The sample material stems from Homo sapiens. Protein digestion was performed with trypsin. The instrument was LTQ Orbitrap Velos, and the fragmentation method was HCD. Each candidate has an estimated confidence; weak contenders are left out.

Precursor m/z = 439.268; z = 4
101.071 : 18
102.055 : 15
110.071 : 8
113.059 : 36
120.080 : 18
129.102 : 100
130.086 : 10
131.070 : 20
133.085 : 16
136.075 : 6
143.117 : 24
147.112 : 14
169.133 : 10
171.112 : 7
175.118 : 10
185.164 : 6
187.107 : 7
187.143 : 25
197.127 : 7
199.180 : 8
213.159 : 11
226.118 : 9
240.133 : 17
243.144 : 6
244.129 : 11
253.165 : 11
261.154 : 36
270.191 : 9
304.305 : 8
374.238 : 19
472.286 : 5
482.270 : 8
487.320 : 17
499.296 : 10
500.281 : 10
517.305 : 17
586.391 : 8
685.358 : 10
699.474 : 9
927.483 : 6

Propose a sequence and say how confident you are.
1. LRETQGIEKLVLINK (confident)

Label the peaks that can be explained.
imm. Q (101.07); imm. E (102.06); y1-H2O (129.10); y1-NH3 (130.09); y1 (147.11); y2-H2O (243.14); y2-NH3 (244.13); b2-NH3 (253.17); y2 (261.15); b2 (270.19); y3 (374.24); a4 (472.29); b4-H2O (482.27); y4 (487.32); b4 (500.28); y5 (586.39); b6 (685.36); y6 (699.47); b8 (927.48)

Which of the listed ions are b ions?
b2, b4, b6 and b8.

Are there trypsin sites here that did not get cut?
Yes; the enzyme missed 2, after R2 and K9.

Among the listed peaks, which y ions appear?
y1, y2, y3, y4, y5 and y6.

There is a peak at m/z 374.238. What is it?
At m/z 374.238: y3, corresponding to the last 3 residues (INK), charge 1+.